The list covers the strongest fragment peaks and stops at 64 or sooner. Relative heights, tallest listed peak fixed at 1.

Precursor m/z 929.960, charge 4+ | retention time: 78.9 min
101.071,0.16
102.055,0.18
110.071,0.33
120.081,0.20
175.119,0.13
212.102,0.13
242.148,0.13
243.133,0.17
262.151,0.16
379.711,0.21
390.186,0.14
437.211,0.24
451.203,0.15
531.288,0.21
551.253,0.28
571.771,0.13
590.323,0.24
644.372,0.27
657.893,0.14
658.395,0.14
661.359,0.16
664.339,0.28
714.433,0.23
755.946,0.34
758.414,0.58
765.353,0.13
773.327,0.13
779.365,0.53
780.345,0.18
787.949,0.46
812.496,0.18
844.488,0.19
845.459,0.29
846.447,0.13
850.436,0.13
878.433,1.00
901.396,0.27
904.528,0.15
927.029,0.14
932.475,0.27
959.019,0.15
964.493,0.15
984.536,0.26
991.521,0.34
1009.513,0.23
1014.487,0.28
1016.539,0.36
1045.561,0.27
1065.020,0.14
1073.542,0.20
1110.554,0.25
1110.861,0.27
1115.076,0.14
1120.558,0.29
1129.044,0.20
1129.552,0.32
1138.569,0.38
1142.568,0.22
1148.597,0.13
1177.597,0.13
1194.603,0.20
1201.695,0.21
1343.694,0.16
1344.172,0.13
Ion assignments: 175.119 y1, 531.288 y4, 644.372 y5, 904.528 y7, 1148.597 y9, 1009.513 y17^2+, 1073.542 y18^2+, 773.327 b6, 901.396 b7, 451.203 b7^2+, 1014.487 b8, 1142.568 b9, 571.771 b9^2+, 850.436 b14^2+, 1120.558 b19^2+, 1065.020 y18-NH3^2+, 1129.044 y19-NH3^2+, 1343.694 y23-NH3^2+, 101.071 imm(Q), 102.055 imm(E), 110.071 imm(H), 120.081 imm(F), 1129.552 y19-NH3^2+ 13C
Potential peptides: {"TEEREQQLQSTLQQAQGFHSEIEDFLLELNR": "very likely"}
Modifications: none
Elemental formula: C159H250N46O57
Intensity explained: 31%
Backbone bonds with an ion: 12 of 30
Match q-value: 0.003
Organism: Mus musculus
Precursor neutral mass: 3715.811 Da

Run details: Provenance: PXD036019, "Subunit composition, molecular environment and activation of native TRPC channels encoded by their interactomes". Organisms in this study: Mus musculus and Rattus norvegicus. The sample: material: brain plasma membrane-enriched fraction; genotype: TRPC1 knockout; treatment: affinity purification with anti-TRPC1 antibodies (1A+1B); extract: solubilised in ComplexioLyte CL-91. The digest was prepared with trypsin.